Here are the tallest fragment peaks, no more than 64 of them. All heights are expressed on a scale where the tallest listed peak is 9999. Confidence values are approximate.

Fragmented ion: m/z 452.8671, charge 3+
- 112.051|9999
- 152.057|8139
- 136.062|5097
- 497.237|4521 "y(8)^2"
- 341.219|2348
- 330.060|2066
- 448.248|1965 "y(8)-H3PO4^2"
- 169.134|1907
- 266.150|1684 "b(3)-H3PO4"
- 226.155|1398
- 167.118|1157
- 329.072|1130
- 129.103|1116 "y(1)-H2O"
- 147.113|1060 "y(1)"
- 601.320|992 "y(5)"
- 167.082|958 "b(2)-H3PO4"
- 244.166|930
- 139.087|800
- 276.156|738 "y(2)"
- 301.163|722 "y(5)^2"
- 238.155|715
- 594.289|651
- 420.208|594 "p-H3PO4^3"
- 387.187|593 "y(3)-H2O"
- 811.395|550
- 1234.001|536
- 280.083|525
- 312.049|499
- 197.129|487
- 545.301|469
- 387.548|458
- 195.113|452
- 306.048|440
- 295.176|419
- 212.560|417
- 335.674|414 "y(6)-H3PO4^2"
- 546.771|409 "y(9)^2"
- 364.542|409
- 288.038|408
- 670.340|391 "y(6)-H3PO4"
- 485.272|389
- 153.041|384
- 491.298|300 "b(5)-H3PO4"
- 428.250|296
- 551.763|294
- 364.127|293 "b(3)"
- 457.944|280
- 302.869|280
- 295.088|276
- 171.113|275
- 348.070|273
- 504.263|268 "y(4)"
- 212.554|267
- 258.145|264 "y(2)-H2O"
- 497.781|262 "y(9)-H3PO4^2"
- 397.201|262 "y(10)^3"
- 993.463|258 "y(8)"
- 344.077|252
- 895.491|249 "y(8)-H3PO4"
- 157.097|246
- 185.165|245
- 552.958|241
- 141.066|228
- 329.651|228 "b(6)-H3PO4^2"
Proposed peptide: S[Phospho]PVPKS[Phospho]PVEEK [99%]
Modified residues: phosphorylation on S1 and phosphorylation on S6
Chemical formula: C53H91N13O24P2
Theoretical neutral mass: 1355.5775 Da
Intensity explained: 28%
Organism: Homo sapiens
Neutral mass: 1355.579 Da

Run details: The sample derives from Homo sapiens. Sample details: material: brain tissue, entorhinal cortex; clinical group: Alzheimer's disease (Braak stage III-IV); extract: Fe(III)-IMAC phosphopeptide enrichment. Digestion was done with trypsin. The measurements used Q Exactive HF as the mass spectrometer and HCD for fragmentation.